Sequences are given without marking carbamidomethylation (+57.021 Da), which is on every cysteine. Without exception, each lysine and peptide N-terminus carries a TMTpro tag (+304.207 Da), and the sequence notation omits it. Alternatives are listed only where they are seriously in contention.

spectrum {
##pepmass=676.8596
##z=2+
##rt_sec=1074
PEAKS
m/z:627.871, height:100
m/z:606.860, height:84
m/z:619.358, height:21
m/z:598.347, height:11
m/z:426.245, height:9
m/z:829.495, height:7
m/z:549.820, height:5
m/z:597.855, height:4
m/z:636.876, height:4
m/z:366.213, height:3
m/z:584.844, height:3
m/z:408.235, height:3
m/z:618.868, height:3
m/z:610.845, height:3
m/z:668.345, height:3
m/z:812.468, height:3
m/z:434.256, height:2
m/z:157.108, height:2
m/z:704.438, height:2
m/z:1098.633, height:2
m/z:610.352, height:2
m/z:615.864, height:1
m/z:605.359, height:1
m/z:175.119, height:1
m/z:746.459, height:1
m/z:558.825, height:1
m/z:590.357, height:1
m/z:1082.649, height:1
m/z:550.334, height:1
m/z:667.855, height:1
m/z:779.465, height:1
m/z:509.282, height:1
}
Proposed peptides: {"ERRT[+79.9663]PPGR": 0.99}
Modifications: phosphorylation on T4
Share of listed intensity explained: 46%
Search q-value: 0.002
Protein: Peptidyl-prolyl cis-trans isomerase G (PPIG, Q13427)
Protein positions: 608-615
Peak assignments: 157.11 -> y1-H2O; 175.12 -> y1; 408.24 -> y4-H2O; 426.25 -> y4; 434.26 -> b1; 509.28 -> y5-H3PO4; 590.36 -> b2; 627.87 -> p-H3PO4++; 667.86 -> p-H2O++; 668.35 -> p-NH3++; 746.46 -> b3; 829.50 -> b4-H3PO4

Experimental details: The sample derives from Homo sapiens. Sample details: run type: fraction series; extract: Fe-NTA phosphopeptide enrichment; fraction: 19. The enzyme used for digestion was trypsin. Instrument: Orbitrap Ascend (fragmentation by HCD).